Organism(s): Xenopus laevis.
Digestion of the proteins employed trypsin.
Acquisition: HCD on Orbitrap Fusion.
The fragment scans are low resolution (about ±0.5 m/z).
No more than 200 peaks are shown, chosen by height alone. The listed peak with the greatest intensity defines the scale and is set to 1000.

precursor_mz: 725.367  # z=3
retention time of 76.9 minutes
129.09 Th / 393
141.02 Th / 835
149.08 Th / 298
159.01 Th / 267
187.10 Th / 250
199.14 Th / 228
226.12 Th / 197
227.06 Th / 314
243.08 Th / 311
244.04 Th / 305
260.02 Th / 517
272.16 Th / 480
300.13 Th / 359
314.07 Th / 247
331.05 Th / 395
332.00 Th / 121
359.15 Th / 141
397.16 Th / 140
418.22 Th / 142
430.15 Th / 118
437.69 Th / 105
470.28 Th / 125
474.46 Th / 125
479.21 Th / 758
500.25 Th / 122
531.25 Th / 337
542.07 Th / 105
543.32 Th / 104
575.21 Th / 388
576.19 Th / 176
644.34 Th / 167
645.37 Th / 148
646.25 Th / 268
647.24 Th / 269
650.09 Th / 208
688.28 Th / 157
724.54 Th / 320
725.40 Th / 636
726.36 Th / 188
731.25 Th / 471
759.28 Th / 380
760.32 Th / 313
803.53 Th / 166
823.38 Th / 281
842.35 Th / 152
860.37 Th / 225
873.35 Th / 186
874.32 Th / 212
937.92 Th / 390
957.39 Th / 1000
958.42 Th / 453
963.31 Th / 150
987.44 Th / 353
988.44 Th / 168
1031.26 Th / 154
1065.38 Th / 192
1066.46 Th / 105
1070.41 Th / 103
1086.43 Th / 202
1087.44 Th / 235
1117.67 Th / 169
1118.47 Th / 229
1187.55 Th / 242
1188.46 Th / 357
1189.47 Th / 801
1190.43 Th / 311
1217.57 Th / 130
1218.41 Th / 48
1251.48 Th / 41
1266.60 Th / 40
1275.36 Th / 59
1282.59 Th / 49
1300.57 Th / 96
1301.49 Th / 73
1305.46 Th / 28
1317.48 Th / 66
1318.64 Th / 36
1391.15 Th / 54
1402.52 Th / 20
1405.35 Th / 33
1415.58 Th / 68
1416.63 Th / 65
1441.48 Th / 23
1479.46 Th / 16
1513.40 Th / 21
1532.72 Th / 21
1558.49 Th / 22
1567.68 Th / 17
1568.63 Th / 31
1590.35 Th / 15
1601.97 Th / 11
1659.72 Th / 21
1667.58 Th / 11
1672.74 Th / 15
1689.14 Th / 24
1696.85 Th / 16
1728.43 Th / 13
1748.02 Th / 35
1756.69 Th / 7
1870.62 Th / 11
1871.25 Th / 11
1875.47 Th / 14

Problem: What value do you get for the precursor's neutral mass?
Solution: From (m/z − 1.00728) × 3 we get 2173.079 Da.

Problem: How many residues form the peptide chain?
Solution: It contains 19 residues.

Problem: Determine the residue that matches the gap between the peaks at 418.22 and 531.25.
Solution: Observed 113.03, residue mass 113.08, matched to leucine or isoleucine (L/I).

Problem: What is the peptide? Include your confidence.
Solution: IWSEDKDITEPESILEAAK, very high, 99%

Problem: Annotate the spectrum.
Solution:
y4 418.22
y5 531.25
y6 644.34
y7 731.25
y8 860.37
y9 957.39
y9²⁺ 479.21
y10 1086.43
y11 1187.55
y12 1300.57
y13 1415.58
y17²⁺ 937.92
y18²⁺ 1031.26
b2 300.13
b6 759.28
b7 874.32
b7²⁺ 437.69
b8 987.44
b10 1217.57
y1-H2O 129.09
y8-H2O 842.35
y9-H2O²⁺ 470.28
y12-H2O 1282.59
b9-H2O 1070.41
a2 272.16
a3 359.15
W immonium 159.01
y9 isotope 958.42
b8 isotope 988.44
b10 isotope 1218.41
y12 isotope 1301.49
y13 isotope 1416.63

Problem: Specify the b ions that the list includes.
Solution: b2, b6, b7, b8 and b10.